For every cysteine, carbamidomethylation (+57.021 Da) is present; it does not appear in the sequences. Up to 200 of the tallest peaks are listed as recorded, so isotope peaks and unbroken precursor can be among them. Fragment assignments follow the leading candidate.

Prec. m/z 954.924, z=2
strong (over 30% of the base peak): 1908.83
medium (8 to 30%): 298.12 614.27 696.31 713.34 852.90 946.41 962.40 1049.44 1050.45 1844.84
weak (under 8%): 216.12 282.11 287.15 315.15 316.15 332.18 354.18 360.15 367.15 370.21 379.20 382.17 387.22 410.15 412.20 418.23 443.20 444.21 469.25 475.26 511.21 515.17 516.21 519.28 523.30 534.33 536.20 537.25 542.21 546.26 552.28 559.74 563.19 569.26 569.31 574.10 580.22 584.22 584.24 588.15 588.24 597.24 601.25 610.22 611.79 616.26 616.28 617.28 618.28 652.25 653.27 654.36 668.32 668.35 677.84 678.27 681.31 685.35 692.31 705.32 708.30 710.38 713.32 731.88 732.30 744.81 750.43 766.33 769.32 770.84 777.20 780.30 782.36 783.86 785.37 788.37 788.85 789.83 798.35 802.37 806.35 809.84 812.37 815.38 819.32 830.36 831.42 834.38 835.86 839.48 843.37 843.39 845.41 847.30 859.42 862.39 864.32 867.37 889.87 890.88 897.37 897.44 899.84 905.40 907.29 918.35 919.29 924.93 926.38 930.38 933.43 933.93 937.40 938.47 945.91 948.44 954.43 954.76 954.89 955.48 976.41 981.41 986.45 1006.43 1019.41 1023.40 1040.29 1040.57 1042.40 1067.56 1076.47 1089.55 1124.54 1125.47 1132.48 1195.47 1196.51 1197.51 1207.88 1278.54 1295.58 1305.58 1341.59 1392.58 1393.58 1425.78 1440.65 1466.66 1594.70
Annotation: y5 616.26 | y10 1125.47 | y15^2 812.37 | b6 616.28 | b7 +P 713.32 | b12 1196.51 | b7-NH3 696.31 | precursor-H2O^2 945.91 | precursor-NH3^2 946.41 | precursor 1908.83 | b12 iso1 1197.51
Peptide call: MPGTQTPAPAEDPHSGCR
Match confidence: 90%
PTMs: only the fixed ones; Elemental formula: C77H121N25O28S2; Explained intensity: 22%; Residues the ladder does not order: M1-G3, T4-T6, P9-D12, H14-R18

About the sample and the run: The enzyme used for digestion was trypsin. Data acquired on Q Exactive.